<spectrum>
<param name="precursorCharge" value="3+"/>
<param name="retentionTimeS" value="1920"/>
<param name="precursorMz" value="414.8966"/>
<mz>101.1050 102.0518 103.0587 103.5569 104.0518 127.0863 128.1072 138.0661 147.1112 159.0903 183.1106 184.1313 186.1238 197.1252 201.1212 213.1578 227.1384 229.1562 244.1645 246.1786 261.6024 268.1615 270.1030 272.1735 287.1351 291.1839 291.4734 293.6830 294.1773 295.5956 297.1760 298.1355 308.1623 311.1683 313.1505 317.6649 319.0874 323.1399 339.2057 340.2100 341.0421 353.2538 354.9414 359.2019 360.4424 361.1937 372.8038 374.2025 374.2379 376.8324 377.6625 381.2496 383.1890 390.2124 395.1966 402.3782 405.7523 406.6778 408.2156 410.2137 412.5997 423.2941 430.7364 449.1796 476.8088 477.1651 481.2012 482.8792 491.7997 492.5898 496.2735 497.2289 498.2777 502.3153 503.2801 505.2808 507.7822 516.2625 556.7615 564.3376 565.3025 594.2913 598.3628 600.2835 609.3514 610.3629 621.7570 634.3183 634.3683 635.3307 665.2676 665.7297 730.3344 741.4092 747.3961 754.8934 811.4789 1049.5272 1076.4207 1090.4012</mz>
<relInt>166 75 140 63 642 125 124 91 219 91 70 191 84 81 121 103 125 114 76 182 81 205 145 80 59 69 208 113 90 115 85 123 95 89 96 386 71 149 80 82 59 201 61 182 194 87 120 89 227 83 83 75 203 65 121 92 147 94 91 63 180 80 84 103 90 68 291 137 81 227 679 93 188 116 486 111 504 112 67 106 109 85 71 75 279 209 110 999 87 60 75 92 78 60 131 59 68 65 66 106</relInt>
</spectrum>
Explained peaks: 147.1112 [y1] | 246.1786 [y2] | 374.2379 [y3] | 503.2801 [y4] | 634.3183 [y5] | 317.6649 [y5^2+] | 747.3961 [y6] | 374.2025 [y6^2+] | 507.7822 [y9^2+] | 565.3025 [y10^2+] | 383.1890 [b4] | 496.2735 [b5] | 609.3514 [b6] | 229.1562 [y2-NH3] | 308.1623 [b3-H2O] | 201.1212 [a2] | 268.1615 [internal-PGL] | 381.2496 [internal-PGLI] | 101.1050 [Imm-K] | 104.0518 [Imm-M]
Putative peptide: LDPGLIMEQVK, probability 99%
Mods: none
Cleavages seen: 9 of 10
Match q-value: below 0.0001
Protein: Mitochondrial import inner membrane translocase subunit Tim13 (TIMM13, Q9Y5L4)
Location: 17-27
Species: Homo sapiens

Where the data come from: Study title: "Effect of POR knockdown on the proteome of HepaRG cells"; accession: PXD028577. The origin of the sample is Homo sapiens. Recorded for this sample: strain: HepaRG; material: differentiated HepaRG cells. Proteolysis was carried out with trypsin. Data acquired on 6550 iFunnel Q-TOF LC/MS.